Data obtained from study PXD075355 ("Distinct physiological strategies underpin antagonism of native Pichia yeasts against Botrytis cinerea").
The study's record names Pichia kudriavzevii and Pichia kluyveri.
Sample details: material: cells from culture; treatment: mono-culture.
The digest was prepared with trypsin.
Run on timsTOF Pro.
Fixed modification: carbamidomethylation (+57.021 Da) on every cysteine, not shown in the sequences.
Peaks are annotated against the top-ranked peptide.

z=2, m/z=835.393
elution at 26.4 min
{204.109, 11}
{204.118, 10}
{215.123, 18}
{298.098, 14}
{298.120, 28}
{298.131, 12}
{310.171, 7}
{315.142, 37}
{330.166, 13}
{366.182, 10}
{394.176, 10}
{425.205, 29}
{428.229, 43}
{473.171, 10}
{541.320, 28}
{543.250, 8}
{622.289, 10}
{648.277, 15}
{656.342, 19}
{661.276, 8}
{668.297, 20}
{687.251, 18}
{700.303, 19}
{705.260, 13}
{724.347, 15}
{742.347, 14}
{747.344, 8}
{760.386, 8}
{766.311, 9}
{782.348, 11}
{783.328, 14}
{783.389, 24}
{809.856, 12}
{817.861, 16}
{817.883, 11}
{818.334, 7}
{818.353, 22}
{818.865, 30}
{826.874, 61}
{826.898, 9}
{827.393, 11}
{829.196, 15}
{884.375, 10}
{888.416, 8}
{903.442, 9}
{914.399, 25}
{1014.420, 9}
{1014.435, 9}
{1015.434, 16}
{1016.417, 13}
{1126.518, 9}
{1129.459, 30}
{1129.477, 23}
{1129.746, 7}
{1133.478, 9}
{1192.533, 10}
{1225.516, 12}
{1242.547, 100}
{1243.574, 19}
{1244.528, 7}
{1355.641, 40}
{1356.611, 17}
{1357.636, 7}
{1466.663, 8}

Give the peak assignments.
| m/z | ion |
|---|---|
| 310.17 | y2 +YK |
| 425.21 | y3 +D |
| 668.30 | y5 +GW |
| 782.35 | y6 +N |
| 1014.44 | y8 +TM |
| 1129.46 | y9 +D |
| 1242.55 | y10 +L |
| 1355.64 | y11 +I |
| 742.35 | y12^2+ +Q |
| 315.14 | b2 +WQ |
| 428.23 | b3 +I |
| 541.32 | b4 +L |
| 656.34 | b5 +D |
| 888.42 | b7 +TM |
| 1225.52 | y10-NH3 |
| 1466.66 | y12-NH3 |
| 298.12 | b2-NH3 |
| 826.87 | precursor-NH3^2+ |
| 330.17 | internal-LDT |

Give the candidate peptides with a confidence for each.
WQILDTMNGWDYK
P(correct): 99%
Also possible: nothing close

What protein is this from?
mannan endo-1,6-alpha-mannosidase (C5L36_0B08180, A0A2U9R2M8, Pichia kudriavzevii), residues 238 to 250 (other genes whose proteins hold it: 1).